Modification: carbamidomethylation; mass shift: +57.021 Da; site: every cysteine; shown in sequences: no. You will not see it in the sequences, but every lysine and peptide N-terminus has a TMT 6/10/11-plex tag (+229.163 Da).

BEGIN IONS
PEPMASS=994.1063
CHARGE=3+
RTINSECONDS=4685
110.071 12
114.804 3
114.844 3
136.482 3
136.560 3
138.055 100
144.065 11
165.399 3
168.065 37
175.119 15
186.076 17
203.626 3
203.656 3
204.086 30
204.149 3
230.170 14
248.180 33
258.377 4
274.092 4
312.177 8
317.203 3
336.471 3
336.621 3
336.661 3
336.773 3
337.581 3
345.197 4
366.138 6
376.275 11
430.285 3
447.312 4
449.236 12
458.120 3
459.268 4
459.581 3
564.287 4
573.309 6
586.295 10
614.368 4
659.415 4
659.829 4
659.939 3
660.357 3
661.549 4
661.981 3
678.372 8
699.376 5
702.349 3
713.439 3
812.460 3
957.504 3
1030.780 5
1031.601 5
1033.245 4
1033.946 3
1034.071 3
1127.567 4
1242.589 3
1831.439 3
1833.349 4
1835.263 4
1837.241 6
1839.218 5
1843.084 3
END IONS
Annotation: y1+ 175.12, tag ion 230.17, immonium H 110.07, y3+ 449.24, y4+ 586.30, y2+ 312.18, b4+ 678.37, y5+ 699.38, b4-CH4SO+ 614.37, y9+ 1127.57, y9++ 564.29, y6+ 812.46, b5-CH4SO+ 713.44, b2+ 430.29, b7-CH4SO+ 957.50, b4-H2O+ 660.36, y10+ 1242.59, b1+ 317.20
Proposed peptide: SLTM(ox)VEDNEDDDEDGEELLHHHR
Probability correct: 0.99
Molecular formula: C118[13C]4H187N34[15N]O50S; Precursor mass error: -0.7 ppm; Bond coverage: 11 of 22

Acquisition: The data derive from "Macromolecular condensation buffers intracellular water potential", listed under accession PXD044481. The sample was obtained from Mus musculus. Sample conditions: material: primary lung fibroblasts; tmt channels: control, hypoosmotic, hyperosmotic, low temperature, high temperature (duplicates) mixed in one run. Peptides were generated by digestion with trypsin. Instrument and fragmentation method: Q Exactive, HCD.